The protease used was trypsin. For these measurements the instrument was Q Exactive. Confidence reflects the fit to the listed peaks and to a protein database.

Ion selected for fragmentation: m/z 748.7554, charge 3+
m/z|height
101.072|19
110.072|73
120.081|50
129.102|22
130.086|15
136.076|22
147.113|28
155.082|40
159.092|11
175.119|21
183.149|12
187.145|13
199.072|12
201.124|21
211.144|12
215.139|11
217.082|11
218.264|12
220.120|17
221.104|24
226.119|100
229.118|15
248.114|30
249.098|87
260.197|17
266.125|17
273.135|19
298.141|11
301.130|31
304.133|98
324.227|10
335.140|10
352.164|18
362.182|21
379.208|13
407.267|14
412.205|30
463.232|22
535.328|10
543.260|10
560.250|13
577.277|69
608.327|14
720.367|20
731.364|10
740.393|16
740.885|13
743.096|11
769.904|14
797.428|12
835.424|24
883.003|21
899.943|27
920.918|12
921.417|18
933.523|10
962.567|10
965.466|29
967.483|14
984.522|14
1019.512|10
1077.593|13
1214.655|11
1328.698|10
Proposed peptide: QHITPILINHDTNLVQFLK
Estimated confidence: near certain
Elemental formula: C103H166N28O28
Theoretical neutral mass: 2243.2426 Da
Bond coverage: 11 of 18
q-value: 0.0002
Observed mass: 2243.244 Da
Residues the ladder does not order: Q1-H2, P5-I8, T12-V15
Peak labels:
| m/z | ion |
|---|---|
| 101.072 | a1+ |
| 110.072 | immonium H |
| 120.081 | immonium F |
| 129.102 | y1-H2O+ |
| 130.086 | y1-NH3+ |
| 147.113 | y1+ |
| 248.114 | b2-H2O+ |
| 249.098 | b2-NH3+ |
| 260.197 | y2+ |
| 266.125 | b2+ |
| 324.227 | int(PIL) |
| 362.182 | b3-NH3+ |
| 379.208 | b3+ |
| 407.267 | y3+ |
| 463.232 | b4-NH3+ |
| 535.328 | y4+ |
| 740.393 | b13-H2O++ |
| 740.885 | b13-NH3++ |
| 797.428 | b14-NH3++ |
| 883.003 | y15++ |
| 933.523 | y16++ |
| 962.567 | y8+ |
| 984.522 | b17-NH3++ |
| 1077.593 | y9+ |
| 1214.655 | y10+ |
| 1328.698 | y11+ |